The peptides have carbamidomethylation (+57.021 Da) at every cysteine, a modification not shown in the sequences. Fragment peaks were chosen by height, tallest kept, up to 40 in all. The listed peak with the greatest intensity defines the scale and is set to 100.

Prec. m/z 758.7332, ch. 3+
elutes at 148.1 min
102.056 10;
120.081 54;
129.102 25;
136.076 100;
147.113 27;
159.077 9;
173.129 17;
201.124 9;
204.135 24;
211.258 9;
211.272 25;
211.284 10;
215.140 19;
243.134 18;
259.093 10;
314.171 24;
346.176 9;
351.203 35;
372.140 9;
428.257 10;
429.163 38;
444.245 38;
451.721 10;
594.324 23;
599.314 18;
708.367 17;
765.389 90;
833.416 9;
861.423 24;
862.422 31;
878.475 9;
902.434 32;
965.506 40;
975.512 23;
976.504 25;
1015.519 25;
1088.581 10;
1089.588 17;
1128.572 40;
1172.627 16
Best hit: TGAAGQIAYSLLYSIGNGSVFGK, probability 0.99
Calculated monoisotopic mass: 2273.1692 Da | Precursor mass error: +3.8 ppm | Intensity explained: 62% | Protein: Malate dehydrogenase, cytoplasmic (MDH1, P40925) | Protein positions: 10-32 | Protein's organism: Homo sapiens
Peak assignments:
- 120.081: F immonium
- 129.102: y(1)-H2O
- 136.076: Y immonium
- 147.113: y(1)
- 159.077: b(2)
- 173.129: internal-SL-CO
- 201.124: internal-SL
- 204.135: y(2)
- 346.176: y(7)-NH3++
- 351.203: y(3)
- 594.324: y(6)
- 599.314: b(7)
- 708.367: y(7)
- 765.389: y(8)
- 833.416: b(9)
- 878.475: y(9)
- 902.434: b(10)-H2O
- 965.506: y(10)
- 1015.519: b(11)-H2O
- 1128.572: y(11)

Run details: Species sampled: Homo sapiens. The sample: material: stimulated saliva; extract: LysC and trypsin digest; method: nano-LC C18 reversed phase, Q Exactive HF, top12 DDA HCD. Peptides were fragmented with HCD.